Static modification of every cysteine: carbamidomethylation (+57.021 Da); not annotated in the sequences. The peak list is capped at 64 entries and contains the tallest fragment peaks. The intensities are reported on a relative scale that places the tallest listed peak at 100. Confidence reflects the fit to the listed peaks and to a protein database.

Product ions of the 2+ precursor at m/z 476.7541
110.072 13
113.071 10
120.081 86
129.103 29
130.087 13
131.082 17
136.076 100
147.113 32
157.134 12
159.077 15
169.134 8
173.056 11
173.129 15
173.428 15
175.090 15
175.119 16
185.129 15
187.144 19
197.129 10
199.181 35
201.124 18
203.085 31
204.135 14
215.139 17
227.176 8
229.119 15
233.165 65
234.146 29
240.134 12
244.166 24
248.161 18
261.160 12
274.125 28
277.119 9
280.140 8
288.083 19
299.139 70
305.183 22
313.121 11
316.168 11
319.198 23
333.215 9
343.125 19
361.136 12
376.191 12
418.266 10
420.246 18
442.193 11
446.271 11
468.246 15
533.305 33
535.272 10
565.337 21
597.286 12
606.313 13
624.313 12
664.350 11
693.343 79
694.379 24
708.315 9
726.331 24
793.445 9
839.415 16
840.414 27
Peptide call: ILEEYTGK
Conf.: almost certain
Modified residues: none
Precursor error: +2.4 ppm
Bond coverage: 7 of 7
Order taken from the database: none
Peak identities: 129.103 is y1-H2O+, 130.087 is y1-NH3+, 136.076 is imm. Y, 147.113 is y1+, 199.181 is a2+, 204.135 is y2+, 227.176 is b2+, 305.183 is y3+, 468.246 is y4+, 597.286 is y5+, 708.315 is y6-H2O+, 726.331 is y6+, 839.415 is y7+

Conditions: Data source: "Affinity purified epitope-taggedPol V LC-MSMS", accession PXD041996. The sample under study is from Arabidopsis thaliana. Recorded for this sample: strain: T87 cell line; material: cultured cells; genotype: stably expressing 3xFLAG-10xHis-NRPE1 and GFP; extract: anti-FLAG affinity purified Pol V complex; medium: JPL3 medium. Enzyme: trypsin. Spectra from Q Exactive, fragmentation method HCD.